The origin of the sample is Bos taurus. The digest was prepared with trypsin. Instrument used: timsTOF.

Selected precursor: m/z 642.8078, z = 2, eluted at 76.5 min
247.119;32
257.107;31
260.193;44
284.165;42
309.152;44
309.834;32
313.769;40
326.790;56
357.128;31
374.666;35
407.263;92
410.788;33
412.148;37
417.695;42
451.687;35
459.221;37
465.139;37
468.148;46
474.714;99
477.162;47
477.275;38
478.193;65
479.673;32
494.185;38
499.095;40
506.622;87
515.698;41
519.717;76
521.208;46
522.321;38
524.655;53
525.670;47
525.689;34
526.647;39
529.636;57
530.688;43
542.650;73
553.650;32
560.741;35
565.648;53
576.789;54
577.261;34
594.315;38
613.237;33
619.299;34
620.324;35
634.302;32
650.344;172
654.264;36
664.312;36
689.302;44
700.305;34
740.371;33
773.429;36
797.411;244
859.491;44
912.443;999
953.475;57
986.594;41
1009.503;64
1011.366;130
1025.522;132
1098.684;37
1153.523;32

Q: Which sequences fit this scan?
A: DGSIDFNEFLK (0.99)

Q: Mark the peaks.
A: 260.193 y2, 407.263 y3, 650.344 y5, 797.411 y6, 912.443 y7, 1025.522 y8